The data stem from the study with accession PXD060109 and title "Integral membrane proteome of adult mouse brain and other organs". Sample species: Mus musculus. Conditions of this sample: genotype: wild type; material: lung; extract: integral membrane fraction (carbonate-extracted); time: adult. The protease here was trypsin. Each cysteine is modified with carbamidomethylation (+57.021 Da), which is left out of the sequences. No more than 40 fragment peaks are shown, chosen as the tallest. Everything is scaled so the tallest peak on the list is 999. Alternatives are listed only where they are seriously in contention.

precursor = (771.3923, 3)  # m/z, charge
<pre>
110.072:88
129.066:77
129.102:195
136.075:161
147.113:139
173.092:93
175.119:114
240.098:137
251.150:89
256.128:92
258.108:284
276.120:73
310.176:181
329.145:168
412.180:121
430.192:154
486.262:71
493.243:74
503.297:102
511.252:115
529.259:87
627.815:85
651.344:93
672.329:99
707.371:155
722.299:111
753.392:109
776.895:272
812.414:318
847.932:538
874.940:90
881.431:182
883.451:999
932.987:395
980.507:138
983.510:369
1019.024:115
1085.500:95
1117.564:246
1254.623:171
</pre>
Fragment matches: imm H (110.072); internal AG (129.066); y1-H2O (129.102); imm Y (136.075); y1 (147.113); internal TA (173.092); internal IH (251.150); b3-H2O (258.108); b3 (276.120); y2 (310.176); b4-H2O (329.145); b5-H2O (430.192); b6-H2O (529.259); y11^2+ (627.815); y6 (651.344); b15-H2O^2+ (707.371); y14^2+ (776.895); y15^2+ (812.414); y16^2+ (847.932); y17-NH3^2+ (874.940); y8 (881.431); y17^2+ (883.451); y18^2+ (932.987); y9 (980.507); y19^2+ (983.510); y20^2+ (1019.024); y10 (1117.564); y11 (1254.623)
Best candidate: SSTATVAAAGQIHHVTENGGLYK
Confidence: 99%
Mods: none
Chemical formula: C99H158N30O34
Precursor mass error: -0.3 ppm
Share of listed intensity explained: 83%
From protein: Serine palmitoyltransferase 2 (Sptlc2, P97363)
Species: Mus musculus
Order not shown by the fragments: S1-T3, G10-I12, T16-E17, N18-L21